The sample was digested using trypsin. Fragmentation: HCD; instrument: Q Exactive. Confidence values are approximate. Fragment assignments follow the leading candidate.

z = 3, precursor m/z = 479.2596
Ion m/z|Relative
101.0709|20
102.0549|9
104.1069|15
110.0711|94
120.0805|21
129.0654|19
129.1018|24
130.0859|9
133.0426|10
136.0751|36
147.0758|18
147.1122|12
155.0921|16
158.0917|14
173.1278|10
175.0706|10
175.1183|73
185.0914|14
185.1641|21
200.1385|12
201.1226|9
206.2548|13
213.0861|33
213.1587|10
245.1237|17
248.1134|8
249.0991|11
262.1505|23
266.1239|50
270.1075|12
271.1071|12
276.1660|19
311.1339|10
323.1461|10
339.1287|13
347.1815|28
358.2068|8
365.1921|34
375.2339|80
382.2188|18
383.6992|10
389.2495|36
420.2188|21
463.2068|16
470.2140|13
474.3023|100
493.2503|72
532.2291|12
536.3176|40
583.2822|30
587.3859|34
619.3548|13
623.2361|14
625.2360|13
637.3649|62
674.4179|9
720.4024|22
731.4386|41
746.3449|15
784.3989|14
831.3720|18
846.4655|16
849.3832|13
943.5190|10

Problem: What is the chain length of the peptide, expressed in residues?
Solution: Residues: 13.

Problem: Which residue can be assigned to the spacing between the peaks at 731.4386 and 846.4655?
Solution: A gap of 115.0269 fits aspartate (D), residue mass 115.0269.

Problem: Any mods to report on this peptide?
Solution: Modifications to report: none.

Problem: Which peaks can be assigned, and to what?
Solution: 175.1183 = y1 +R | 262.1505 = y2 +S | 375.2339 = y3 +I | 474.3023 = y4 +V | 587.3859 = y5 +L | 674.4179 = y6 +S | 731.4386 = y7 +G | 846.4655 = y8 +D | 943.5190 = y9 +P | 266.1239 = b2 +HQ | 365.1921 = b3 +V | 493.2503 = b4 +Q | 849.3832 = b8 | 158.0917 = y1-NH3 | 245.1237 = y2-NH3 | 358.2068 = y3-NH3 | 248.1134 = b2-H2O | 249.0991 = b2-NH3 | 347.1815 = b3-H2O | 831.3720 = b8-H2O | 173.1278 = int(SL-CO) | 185.0914 = int(PD-CO) | 185.1641 = int(LV-CO) | 201.1226 = int(SL) | 213.0861 = int(PD) | 213.1587 = int(LV) | 270.1075 = int(PDG) | 101.0709 = imm. Q | 110.0711 = imm. H

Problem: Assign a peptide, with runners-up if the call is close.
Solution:
1. HQVQPDGSLVISR, very strong